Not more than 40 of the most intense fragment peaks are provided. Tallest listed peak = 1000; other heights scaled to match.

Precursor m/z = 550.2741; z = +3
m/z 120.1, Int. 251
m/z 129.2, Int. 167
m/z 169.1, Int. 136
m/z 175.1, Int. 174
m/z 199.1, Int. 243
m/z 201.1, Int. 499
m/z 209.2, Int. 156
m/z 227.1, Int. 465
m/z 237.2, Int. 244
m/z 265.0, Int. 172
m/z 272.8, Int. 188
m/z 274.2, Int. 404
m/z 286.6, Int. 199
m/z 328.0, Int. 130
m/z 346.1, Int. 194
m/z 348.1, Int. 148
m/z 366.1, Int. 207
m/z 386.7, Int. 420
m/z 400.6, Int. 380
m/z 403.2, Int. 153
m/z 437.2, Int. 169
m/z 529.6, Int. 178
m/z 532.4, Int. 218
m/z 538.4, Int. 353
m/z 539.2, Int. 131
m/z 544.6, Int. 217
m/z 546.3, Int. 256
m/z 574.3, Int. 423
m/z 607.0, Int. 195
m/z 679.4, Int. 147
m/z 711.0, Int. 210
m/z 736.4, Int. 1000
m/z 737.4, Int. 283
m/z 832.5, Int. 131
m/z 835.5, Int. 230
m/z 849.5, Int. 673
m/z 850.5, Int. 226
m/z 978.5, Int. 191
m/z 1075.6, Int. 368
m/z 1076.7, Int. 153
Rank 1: DLHAHPEIGFEEVR
Conf.: secure
Chemical formula: C73H109N21O23
Theoretical neutral mass: 1647.8005 Da
Error: -0.0 ppm
Explained intensity: 67%
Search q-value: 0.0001
Order not fixed by the main ion series: D1-L2
Interpreted peaks:
m/z 120.1, Int. 251 = imm. F
m/z 129.2, Int. 167 = none
m/z 169.1, Int. 136 = none
m/z 175.1, Int. 174 = y1
m/z 199.1, Int. 243 = none
m/z 201.1, Int. 499 = a2
m/z 209.2, Int. 156 = none
m/z 227.1, Int. 465 = none
m/z 237.2, Int. 244 = none
m/z 265.0, Int. 172 = none
m/z 272.8, Int. 188 = none
m/z 274.2, Int. 404 = y2
m/z 286.6, Int. 199 = none
m/z 328.0, Int. 130 = none
m/z 346.1, Int. 194 = none
m/z 348.1, Int. 148 = none
m/z 366.1, Int. 207 = b3
m/z 386.7, Int. 420 = none
m/z 400.6, Int. 380 = b7++
m/z 403.2, Int. 153 = y3
m/z 437.2, Int. 169 = b4
m/z 529.6, Int. 178 = none
m/z 532.4, Int. 218 = y4
m/z 538.4, Int. 353 = y9++
m/z 539.2, Int. 131 = none
m/z 544.6, Int. 217 = p-H2O+++
m/z 546.3, Int. 256 = a5
m/z 574.3, Int. 423 = b5
m/z 607.0, Int. 195 = y10++
m/z 679.4, Int. 147 = y5
m/z 711.0, Int. 210 = y12++
m/z 736.4, Int. 1000 = y6
m/z 737.4, Int. 283 = y6 iso1
m/z 832.5, Int. 131 = none
m/z 835.5, Int. 230 = none
m/z 849.5, Int. 673 = y7
m/z 850.5, Int. 226 = y7 iso1
m/z 978.5, Int. 191 = y8
m/z 1075.6, Int. 368 = y9
m/z 1076.7, Int. 153 = y9 iso1

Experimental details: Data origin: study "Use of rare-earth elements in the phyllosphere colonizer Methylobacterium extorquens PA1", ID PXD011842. Biological source: Methylorubrum extorquens PA1. Recorded for this sample: strain: PA1; material: bacterial cells; setting: in planta (Arabidopsis thaliana phyllosphere). Enzyme: trypsin. Run on Orbitrap Fusion, fragmented with HCD. Fragment masses are of low resolution, good to about 0.5 m/z.